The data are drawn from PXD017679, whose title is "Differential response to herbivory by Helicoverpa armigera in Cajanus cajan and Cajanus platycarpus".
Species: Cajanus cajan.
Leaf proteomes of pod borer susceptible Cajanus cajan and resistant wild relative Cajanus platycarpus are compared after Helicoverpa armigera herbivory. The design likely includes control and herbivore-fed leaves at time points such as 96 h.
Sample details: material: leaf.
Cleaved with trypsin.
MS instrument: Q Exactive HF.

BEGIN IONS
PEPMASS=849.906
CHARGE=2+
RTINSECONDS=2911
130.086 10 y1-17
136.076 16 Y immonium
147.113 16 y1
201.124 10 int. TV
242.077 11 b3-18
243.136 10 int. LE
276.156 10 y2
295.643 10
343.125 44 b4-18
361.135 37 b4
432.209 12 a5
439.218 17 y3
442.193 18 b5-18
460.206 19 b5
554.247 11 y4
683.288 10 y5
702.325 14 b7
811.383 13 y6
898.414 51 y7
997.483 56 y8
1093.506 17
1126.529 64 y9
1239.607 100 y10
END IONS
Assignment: GSDTVLEVSKEDYEK
ID confidence: 99%
Calculated mass: 1697.7996 Da; Share of listed intensity explained: 95%; Bond coverage: 11 of 14; Source protein: Early nodulin-like protein 2 (KK1_014273, A0A151SVM2); Position in protein: 68-82; Protein's organism: Cajanus cajan; Measured neutral mass: 1697.797 Da